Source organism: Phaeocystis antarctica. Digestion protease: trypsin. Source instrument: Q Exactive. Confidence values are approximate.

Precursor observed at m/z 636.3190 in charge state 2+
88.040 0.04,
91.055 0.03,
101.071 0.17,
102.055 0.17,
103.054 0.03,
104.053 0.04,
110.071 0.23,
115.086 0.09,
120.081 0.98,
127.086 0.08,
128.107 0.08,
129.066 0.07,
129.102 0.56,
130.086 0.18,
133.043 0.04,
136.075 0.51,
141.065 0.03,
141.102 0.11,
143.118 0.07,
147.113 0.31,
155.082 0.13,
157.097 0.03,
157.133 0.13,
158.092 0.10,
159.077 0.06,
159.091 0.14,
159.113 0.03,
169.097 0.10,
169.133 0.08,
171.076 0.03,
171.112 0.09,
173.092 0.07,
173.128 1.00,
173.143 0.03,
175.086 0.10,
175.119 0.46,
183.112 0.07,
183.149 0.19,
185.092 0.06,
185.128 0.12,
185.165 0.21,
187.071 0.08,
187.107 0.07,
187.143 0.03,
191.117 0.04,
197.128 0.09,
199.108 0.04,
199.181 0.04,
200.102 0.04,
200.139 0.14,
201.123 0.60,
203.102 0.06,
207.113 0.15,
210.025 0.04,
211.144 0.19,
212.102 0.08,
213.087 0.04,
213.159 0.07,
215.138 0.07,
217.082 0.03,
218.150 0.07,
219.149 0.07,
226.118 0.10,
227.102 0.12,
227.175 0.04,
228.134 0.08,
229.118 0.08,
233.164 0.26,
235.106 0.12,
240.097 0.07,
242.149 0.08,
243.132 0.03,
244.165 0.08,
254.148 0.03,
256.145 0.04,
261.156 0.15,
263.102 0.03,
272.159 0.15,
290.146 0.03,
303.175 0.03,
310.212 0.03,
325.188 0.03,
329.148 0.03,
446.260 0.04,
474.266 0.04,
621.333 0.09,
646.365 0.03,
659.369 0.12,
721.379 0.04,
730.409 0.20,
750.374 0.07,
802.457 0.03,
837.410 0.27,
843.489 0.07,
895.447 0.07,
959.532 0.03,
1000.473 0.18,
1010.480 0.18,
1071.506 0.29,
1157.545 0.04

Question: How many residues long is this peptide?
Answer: Peptide length = 11 residues.

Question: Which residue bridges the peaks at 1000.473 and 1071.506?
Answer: Measured gap 71.033 versus residue mass 71.037: a match to alanine (A).

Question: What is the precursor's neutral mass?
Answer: That works out to 1270.623 Da: (m/z − 1.00728) × 2.

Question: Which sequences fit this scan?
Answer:
1) SIAYSEFLADR (99%)

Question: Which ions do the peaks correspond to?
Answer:
173.128	a2
120.081	imm F
201.123	b2
136.075	imm Y
175.119	y1
1071.506	y9
837.410	y7
1000.473	y8
102.055	imm E
272.159	b3
158.092	y1-NH3
621.333	y5
244.165	a3
183.112	b2-H2O
750.374	y6
474.266	y4
88.040	imm D
254.148	b3-H2O
290.146	y2

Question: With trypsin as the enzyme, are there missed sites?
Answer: None present.

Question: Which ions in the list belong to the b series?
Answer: b2 and b3.

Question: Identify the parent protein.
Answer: Uncharacterized protein (PANT1444_LOCUS1965, A0A7S0H7G4), residues 125 to 135.